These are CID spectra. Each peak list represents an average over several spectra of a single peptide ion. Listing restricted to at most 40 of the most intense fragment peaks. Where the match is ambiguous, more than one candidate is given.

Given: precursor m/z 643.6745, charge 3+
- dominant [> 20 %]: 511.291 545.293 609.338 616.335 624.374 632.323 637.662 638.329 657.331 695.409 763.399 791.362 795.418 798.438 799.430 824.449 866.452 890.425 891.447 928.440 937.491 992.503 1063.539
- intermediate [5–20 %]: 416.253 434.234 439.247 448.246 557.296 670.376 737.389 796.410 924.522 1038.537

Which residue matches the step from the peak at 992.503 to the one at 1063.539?
Observed 71.036, residue mass 71.037, matched to alanine (A).

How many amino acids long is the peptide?
The peptide is 17 residues long.

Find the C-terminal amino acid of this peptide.
Arginine (R)

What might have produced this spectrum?
RIPQNWAATQFAEALGR (0.99)

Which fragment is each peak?
416.253 (y4), 545.293 (y5), 609.338 (b5), 616.335 (y6), 637.662 (parent-H2O+++), 657.331 (b11++), 763.399 (y7), 795.418 (b6), 796.410 (b6 isotope), 866.452 (b7), 891.447 (y8), 937.491 (b8), 992.503 (y9), 1038.537 (b9), 1063.539 (y10)

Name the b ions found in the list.
b5, b6, b7, b8, b9 and b11.